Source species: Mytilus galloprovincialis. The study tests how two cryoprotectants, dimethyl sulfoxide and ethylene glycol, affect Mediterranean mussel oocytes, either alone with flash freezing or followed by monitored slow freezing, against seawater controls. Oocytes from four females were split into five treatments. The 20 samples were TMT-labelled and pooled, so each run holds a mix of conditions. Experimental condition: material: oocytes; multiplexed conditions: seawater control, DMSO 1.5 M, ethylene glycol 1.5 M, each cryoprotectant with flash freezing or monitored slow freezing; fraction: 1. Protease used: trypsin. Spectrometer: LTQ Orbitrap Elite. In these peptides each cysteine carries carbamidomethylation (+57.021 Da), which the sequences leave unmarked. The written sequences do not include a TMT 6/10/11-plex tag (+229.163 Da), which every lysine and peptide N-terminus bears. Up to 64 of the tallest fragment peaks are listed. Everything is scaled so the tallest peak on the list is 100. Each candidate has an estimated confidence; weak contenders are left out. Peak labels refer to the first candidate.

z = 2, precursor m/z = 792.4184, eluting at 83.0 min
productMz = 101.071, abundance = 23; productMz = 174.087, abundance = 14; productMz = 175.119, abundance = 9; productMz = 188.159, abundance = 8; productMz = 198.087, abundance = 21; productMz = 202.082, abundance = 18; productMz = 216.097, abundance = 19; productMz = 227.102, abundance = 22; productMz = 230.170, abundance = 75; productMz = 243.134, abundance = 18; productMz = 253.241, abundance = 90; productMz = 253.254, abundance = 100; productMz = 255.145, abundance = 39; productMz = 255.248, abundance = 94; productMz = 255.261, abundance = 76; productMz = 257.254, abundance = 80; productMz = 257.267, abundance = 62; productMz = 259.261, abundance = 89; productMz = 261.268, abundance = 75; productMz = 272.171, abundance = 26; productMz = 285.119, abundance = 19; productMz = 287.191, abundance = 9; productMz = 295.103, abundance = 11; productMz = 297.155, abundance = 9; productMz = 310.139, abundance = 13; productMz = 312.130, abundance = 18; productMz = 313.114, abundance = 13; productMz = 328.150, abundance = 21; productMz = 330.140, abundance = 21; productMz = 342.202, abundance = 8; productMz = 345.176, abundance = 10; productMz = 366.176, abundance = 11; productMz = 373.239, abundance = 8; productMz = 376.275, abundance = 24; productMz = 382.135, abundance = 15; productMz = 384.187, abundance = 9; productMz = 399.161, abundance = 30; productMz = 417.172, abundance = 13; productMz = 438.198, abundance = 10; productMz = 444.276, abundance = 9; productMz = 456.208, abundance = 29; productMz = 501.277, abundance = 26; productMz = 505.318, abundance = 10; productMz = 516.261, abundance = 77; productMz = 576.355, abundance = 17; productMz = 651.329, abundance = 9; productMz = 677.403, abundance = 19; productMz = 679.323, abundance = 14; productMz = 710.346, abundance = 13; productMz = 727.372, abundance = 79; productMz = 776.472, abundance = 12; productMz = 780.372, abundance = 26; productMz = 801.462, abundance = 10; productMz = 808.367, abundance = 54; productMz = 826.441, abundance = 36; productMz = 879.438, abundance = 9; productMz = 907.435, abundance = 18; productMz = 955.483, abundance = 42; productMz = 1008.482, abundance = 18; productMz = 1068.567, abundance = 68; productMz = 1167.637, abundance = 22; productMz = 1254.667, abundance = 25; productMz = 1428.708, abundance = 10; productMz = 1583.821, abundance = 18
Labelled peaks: y(1) (376.275), y(2) (505.318), y(3) (576.355), y(4) (677.403), y(5) (776.472), y(7) (1068.567), b(1) (287.191), b(3) (516.261), b(4) (679.323), b(5) (808.367), b(6) (907.435), b(7) (1008.482), a(2) (373.239), a(4) (651.329), a(5) (780.372), a(6) (879.438), precursor (1583.821), cleaved tag (230.170)
Peptide: GNDYEVTAEK
Certainty: near certain
Modifications: only the fixed ones
Calculated mass: 1582.8244 Da
Mass error: -1.4 ppm
Matched intensity: 25%
Observed mass: 1582.822 Da